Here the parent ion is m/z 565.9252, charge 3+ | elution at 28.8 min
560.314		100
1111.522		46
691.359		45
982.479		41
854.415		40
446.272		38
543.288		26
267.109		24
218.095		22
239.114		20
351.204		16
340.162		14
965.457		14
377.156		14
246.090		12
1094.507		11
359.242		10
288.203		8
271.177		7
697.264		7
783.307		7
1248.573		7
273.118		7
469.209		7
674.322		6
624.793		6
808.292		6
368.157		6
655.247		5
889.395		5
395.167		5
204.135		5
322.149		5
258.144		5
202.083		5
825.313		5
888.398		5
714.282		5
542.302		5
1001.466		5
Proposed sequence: NMTTHEQYMNSAIR
Chance of being right: 99%
Calculated monoisotopic mass: 1694.7505 Da; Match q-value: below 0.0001; Taxon: Leishmania mexicana
Assignments:
202.083	internal NS
218.095	a(2)
239.114	internal TH
246.090	b(2)
267.109	internal HE
271.177	y(2)-NH3
273.118	internal NSA
288.203	y(2)
322.149	internal TTH-H2O
340.162	internal TTH
359.242	y(3)
368.157	internal THE
377.156	internal HEQ-H2O
395.167	internal HEQ
446.272	y(4)
542.302	y(5)-H2O
543.288	y(5)-NH3
560.314	y(5)
624.793	y(10)^2+
674.322	y(6)-NH3
691.359	y(6)
697.264	b(6)-NH3
714.282	b(6)
825.313	b(7)-NH3
854.415	y(7)
965.457	y(8)-NH3
982.479	y(8)
1094.507	y(9)-NH3
1111.522	y(9)
1248.573	y(10)

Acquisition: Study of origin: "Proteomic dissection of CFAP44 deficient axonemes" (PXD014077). Sample organism: Leishmania mexicana MHOM/GT/2001/U1103. Promastigotes extracted with 1% octylglucoside, then 1M NaCl; flagellar skeletons purified by sucrose gradient centrifugation; FASP tryptic digestion; LC-MS/MS on Q Exactive; label-free quantitation (SINQ). Recorded for this sample: strain: MHOM/GT/2001/U1103 Cas9 T7; material: flagellar skeletons (axonemes) of promastigotes; genotype: parental (Cas9 T7); extract: detergent- and salt-insoluble flagellar skeleton fraction. Proteolysis: trypsin. Data were collected with HCD fragmentation on Q Exactive.